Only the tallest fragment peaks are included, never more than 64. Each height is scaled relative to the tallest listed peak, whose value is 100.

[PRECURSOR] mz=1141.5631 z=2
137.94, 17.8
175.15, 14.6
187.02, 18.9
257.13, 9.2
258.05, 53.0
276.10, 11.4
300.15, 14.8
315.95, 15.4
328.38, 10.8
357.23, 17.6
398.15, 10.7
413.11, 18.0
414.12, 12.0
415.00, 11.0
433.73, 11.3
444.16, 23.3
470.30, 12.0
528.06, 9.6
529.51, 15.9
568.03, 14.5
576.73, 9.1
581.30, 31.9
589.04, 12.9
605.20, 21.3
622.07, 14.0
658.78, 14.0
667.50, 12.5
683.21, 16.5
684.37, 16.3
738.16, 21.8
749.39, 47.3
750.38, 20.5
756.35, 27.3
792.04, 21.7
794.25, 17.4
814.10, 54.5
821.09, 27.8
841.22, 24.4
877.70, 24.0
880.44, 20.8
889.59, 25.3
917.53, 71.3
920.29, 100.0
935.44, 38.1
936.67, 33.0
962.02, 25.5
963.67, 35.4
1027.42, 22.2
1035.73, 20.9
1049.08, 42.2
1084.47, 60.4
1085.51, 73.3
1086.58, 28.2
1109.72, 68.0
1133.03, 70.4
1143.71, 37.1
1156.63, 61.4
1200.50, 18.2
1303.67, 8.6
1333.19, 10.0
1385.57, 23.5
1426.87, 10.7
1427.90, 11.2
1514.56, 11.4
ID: DAAVSPDLGAGGDAPAPAPAPAHTR, 0.99
Modified residues: none
Formula: C97H152N30O34
Mass error: +1.3 ppm
Residues the ladder does not order: P6-D7, L8-A10, G11-D13, P15-A16, P17-A18, P19-A20, P21-A22
What each peak is:
137.94, 17.8 unknown
175.15, 14.6 y1
187.02, 18.9 b2
257.13, 9.2 unknown
258.05, 53.0 b3
276.10, 11.4 y2
300.15, 14.8 unknown
315.95, 15.4 unknown
328.38, 10.8 unknown
357.23, 17.6 b4
398.15, 10.7 unknown
413.11, 18.0 y3
414.12, 12.0 unknown
415.00, 11.0 unknown
433.73, 11.3 unknown
444.16, 23.3 b5
470.30, 12.0 unknown
528.06, 9.6 unknown
529.51, 15.9 unknown
568.03, 14.5 unknown
576.73, 9.1 unknown
581.30, 31.9 y5
589.04, 12.9 unknown
605.20, 21.3 unknown
622.07, 14.0 unknown
658.78, 14.0 unknown
667.50, 12.5 unknown
683.21, 16.5 unknown
684.37, 16.3 unknown
738.16, 21.8 unknown
749.39, 47.3 y7
750.38, 20.5 y7 isotope
756.35, 27.3 unknown
792.04, 21.7 unknown
794.25, 17.4 unknown
814.10, 54.5 y18^2
821.09, 27.8 unknown
841.22, 24.4 unknown
877.70, 24.0 unknown
880.44, 20.8 unknown
889.59, 25.3 unknown
917.53, 71.3 y9
920.29, 100.0 y20^2
935.44, 38.1 unknown
936.67, 33.0 unknown
962.02, 25.5 unknown
963.67, 35.4 y21^2
1027.42, 22.2 unknown
1035.73, 20.9 unknown
1049.08, 42.2 unknown
1084.47, 60.4 y24^2
1085.51, 73.3 y11
1086.58, 28.2 y11 isotope
1109.72, 68.0 unknown
1133.03, 70.4 unknown
1143.71, 37.1 unknown
1156.63, 61.4 y12
1200.50, 18.2 unknown
1303.67, 8.6 unknown
1333.19, 10.0 unknown
1385.57, 23.5 y15
1426.87, 10.7 unknown
1427.90, 11.2 unknown
1514.56, 11.4 unknown

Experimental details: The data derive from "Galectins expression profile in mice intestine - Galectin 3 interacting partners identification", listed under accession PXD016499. organism=Mus musculus. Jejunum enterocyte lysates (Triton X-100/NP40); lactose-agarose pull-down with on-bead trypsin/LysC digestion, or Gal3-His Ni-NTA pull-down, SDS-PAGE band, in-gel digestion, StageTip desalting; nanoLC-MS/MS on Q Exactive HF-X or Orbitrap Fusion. Conditions of this sample: strain: C57BL/6; material: jejunum enterocytes. Digestion protease: trypsin. Fragmentation by HCD. Expect fragment mass errors of up to 0.5 m/z.